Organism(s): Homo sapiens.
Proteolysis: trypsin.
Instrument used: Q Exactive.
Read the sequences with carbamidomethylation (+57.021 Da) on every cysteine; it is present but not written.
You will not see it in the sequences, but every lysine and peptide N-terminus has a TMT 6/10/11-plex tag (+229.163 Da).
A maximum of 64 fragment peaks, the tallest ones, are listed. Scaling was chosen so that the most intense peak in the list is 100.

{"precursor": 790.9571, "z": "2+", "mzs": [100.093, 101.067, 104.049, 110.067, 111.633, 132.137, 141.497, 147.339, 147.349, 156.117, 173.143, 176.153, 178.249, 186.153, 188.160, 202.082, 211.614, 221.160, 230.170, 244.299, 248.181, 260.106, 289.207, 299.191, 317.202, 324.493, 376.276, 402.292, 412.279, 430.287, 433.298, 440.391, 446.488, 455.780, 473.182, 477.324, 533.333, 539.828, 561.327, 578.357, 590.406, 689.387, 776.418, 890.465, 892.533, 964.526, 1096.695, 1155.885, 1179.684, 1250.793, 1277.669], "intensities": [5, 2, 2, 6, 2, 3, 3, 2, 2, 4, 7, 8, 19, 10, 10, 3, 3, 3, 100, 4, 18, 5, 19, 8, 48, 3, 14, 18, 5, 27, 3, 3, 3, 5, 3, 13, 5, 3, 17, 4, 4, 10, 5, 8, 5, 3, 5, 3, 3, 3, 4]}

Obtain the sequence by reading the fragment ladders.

Neutral mass 1579.900 Da (precursor m/z 790.9571, 2+).

From the C-terminus, the y series, with water plus one proton (19.018) as its origin:
y1 376.276: +357.258 = K(+229.16)
y2 477.324: +101.048 = T
y3 590.406: +113.082 = L/I
y? 892.533: +302.127 = an unread stretch
From the final y ion to the whole peptide (MH+): 688.37 = an unread stretch

The b ions, taken from the N-terminus, build up from a proton (1.007):
b1 317.202: +316.195 = S with the terminal +229.16
b2 430.287: +113.085 = L/I
b3 561.327: +131.040 = M
b4 689.387: +128.060 = Q
b5 776.418: +87.031 = S
b6 890.465: +114.047 = N

From b 890.465, y 590.406 and the neutral mass: 101.04 = T

The match is SIMQSNTLTK (calculated mass 1579.901 Da). The steps do not tell L from I, so the letters chosen there are not shown by the ladders.

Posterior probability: 0.99
Ions assigned: 202.082 internal-SN | 230.170 cleaved tag | 260.106 internal-MQ | 289.207 a1 | 317.202 b1 | 376.276 y1 | 402.292 a2 | 412.279 b2-H2O | 430.287 b2 | 477.324 y2 | 533.333 a3 | 561.327 b3 | 590.406 y3 | 689.387 b4 | 776.418 b5 | 890.465 b6 | 892.533 y6